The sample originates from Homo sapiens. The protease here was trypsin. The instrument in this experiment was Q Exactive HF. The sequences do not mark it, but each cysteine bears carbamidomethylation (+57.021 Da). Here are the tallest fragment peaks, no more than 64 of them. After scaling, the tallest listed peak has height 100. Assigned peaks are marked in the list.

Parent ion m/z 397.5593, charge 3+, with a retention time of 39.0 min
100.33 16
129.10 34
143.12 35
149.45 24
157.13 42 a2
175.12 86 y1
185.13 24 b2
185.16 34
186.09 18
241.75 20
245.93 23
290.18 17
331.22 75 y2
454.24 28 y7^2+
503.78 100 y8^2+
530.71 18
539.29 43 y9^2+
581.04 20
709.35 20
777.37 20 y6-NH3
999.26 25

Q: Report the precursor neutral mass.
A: 1189.656 Da, the result of (m/z minus 1.00728) times 3.

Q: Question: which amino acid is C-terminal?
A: R (arginine).

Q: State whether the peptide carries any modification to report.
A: Nope.

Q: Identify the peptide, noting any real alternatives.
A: LAVISNFDRR (prob. 0.99)

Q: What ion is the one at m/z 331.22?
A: Peak m/z 331.22 -> y2: the last 2 residues (RR), charge 1+.